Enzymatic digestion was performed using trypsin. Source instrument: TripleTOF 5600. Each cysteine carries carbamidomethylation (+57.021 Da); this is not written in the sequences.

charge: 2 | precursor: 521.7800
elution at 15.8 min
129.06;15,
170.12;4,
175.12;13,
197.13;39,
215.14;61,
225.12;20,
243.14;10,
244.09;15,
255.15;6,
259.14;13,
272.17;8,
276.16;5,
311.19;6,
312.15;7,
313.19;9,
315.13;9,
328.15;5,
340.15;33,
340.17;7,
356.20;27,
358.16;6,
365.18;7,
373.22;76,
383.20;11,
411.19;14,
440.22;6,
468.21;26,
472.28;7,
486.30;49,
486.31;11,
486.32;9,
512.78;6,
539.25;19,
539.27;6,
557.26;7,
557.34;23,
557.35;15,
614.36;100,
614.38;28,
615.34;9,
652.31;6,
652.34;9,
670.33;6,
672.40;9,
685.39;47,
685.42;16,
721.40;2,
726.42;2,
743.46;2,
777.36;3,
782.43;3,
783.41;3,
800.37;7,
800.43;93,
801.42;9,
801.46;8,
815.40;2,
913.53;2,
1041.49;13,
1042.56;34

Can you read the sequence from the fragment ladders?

A neutral mass of 1041.545 Da follows from the precursor at m/z 521.7800 with charge 2+.

y ions, from the C-terminus, starting at water plus a proton (19.018):
y1 175.12: +156.10 = R
y3 373.22: +198.10 = a gap consistent with P + T
y4 486.30: +113.08 = L/I
y5 557.34: +71.04 = A
y6 614.36: +57.02 = G
y7 685.39: +71.03 = A
y8 800.43: +115.04 = D
y9 913.53: +113.10 = L/I
Subtracting the last y ion from MH+: 129.02 = E

The b ions, taken from the N-terminus, build up from a proton (1.007):
b2 243.14: +242.13 = a gap consistent with E + L/I, or K + N
b3 358.16: +115.02 = D
b(n) 557.26: +199.10 = a gap consistent with A + Q
b(n) 670.33: +113.07 = L/I
Subtracting water and the last b ion from MH+: 354.21 = an unassigned stretch

Together the steps give ELDAGAL{198.10}R, with each open stretch written as its mass. L = Leu or Ile.

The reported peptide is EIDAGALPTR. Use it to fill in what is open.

Gap 198.10 -> PT (198.100)
Calculated mass 1041.545 Da; observed 1041.545 Da.

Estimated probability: 0.99
Matched peaks: 129.06 -> internal-AG | 175.12 -> y1 | 215.14 -> a2 | 225.12 -> b2-H2O | 243.14 -> b2 | 244.09 -> internal-DAG | 259.14 -> y2-NH3 | 340.15 -> b3-H2O | 356.20 -> y3-NH3 | 358.16 -> b3 | 373.22 -> y3 | 411.19 -> b4-H2O | 468.21 -> b5-H2O | 486.30 -> y4 | 512.78 -> prec-H2O^2 | 539.25 -> b6-H2O | 557.26 -> b6 | 557.34 -> y5 | 614.36 -> y6 | 652.34 -> b7-H2O | 670.33 -> b7 | 685.39 -> y7 | 782.43 -> y8-H2O | 783.41 -> y8-NH3 | 800.43 -> y8 | 913.53 -> y9 | 1042.56 -> prec